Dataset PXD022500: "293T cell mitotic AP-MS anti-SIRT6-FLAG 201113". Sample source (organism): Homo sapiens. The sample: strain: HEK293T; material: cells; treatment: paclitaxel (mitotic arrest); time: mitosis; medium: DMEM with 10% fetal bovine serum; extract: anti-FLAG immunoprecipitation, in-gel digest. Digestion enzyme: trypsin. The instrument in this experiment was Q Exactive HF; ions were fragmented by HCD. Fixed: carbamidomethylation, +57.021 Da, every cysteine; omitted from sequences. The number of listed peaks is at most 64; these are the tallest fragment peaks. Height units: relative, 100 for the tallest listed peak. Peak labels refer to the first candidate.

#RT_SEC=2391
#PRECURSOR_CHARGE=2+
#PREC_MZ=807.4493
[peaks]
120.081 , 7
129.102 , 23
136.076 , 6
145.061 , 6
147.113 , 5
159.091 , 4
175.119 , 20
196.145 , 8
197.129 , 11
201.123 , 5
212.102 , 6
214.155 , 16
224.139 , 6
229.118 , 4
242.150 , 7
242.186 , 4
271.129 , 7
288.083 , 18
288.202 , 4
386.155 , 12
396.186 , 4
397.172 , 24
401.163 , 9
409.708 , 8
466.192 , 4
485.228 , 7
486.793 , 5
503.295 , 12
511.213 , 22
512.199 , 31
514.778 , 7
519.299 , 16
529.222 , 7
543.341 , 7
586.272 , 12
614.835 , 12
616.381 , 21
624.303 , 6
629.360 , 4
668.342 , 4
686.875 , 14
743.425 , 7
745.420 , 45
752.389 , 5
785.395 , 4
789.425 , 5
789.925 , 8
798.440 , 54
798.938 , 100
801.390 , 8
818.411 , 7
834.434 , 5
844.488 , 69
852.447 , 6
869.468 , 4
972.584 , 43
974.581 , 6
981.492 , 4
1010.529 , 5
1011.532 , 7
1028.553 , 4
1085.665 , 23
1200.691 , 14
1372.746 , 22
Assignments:
* 175.119 = y1
* 288.202 = y2
* 503.295 = y4
* 616.381 = y5
* 745.420 = y6
* 844.488 = y7
* 869.468 = b8
* 752.389 = b7-H2O
* 852.447 = b8-NH3
* 981.492 = b9-NH3
* 798.440 = p-H2O²⁺
* 798.938 = p-NH3²⁺
* 242.150 = int(AAV)
Leading candidate: EIKQEAAVELSQLR, probability 75%
Observed mass: 1612.884 Da